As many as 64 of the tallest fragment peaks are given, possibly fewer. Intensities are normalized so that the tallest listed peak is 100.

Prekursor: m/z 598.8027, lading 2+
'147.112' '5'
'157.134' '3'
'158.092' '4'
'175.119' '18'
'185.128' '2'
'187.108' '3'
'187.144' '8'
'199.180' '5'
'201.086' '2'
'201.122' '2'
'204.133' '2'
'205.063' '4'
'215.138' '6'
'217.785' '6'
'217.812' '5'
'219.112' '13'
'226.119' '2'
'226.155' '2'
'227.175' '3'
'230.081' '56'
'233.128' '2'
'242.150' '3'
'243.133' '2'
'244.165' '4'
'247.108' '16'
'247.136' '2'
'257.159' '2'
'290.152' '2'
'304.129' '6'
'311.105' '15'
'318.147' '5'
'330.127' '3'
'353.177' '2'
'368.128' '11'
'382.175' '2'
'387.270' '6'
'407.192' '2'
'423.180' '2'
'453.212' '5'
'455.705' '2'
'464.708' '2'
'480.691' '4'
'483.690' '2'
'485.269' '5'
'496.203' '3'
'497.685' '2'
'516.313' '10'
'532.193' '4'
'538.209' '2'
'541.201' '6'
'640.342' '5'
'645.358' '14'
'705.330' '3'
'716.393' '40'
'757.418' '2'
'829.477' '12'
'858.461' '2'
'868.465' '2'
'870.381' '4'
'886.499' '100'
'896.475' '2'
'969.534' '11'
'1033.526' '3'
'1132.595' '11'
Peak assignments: 175.119 is y1, 387.270 is y3, 516.313 is y4, 645.358 is y5, 716.393 is y6, 829.477 is y7, 886.499 is y8, 1033.526 is y9, 311.105 is b2, 368.128 is b3, 158.092 is y1-NH3, 257.159 is y2-NH3, 969.534 is y9-CH4SO, 247.108 is b2-CH4SO, 304.129 is b3-CH4SO, 157.134 is int LA-CO, 185.128 is int LA, 201.086 is int AE, 205.063 is int M[Oxidation]G, 215.138 is int EL-CO, 242.150 is int GLA, 243.133 is int EL, 318.147 is int M[Oxidation]GL, 330.127 is int AEE
Top candidate: YM[Oxidation]GLAEELVR
Confidence: 0.99
Elemental formula: C52H85N13O17S | Precursor mass error: +0.1 ppm | Organism: Homo sapiens

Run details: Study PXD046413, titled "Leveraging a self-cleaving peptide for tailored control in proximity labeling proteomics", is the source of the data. Sample species: Homo sapiens. Sample details: material: cells; extract: streptavidin pull-down of biotinylated proteins. The peptides come from proteins digested with trypsin. The experiment used Q Exactive HF as its mass spectrometer. Multiply charged fragments may be listed at their singly charged m/z, since the data were charge-deconvoluted.